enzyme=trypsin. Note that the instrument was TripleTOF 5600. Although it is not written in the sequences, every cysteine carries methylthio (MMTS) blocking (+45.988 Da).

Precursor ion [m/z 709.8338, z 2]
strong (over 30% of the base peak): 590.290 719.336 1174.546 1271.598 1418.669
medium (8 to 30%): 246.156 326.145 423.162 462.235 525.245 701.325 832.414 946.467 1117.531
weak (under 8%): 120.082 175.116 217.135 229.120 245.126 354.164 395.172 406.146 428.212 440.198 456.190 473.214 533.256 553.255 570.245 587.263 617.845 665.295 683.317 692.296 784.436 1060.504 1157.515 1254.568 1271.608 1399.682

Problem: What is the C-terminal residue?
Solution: Arginine, i.e. R.

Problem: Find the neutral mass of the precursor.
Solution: The neutral mass is 1417.653 Da, from (m/z − 1.00728) × 2.

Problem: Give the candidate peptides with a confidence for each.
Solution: FPGGNNLEGASEAR
How sure: high, 99%

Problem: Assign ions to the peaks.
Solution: 120.082 immonium F; 175.116 y1+; 217.135 a2+; 245.126 b2+; 246.156 y2+; 326.145 int PGGN; 456.190 b5-NH3+; 462.235 y4+; 473.214 b5+; 587.263 b6+; 590.290 y6+; 683.317 b7-NH3+; 701.325 precursor-NH3++; 719.336 y7+; 832.414 y8+; 946.467 y9+; 1060.504 y10+; 1117.531 y11+; 1157.515 y12-NH3+; 1174.546 y12+; 1254.568 y13-NH3+; 1271.598 y13+; 1418.669 precursor+

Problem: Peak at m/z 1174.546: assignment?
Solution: The signal at m/z 1174.546 is annotated y12+: the last 12 residues (GGNNLEGASEAR), charge 1+.

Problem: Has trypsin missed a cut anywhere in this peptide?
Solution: Missed sites: 0.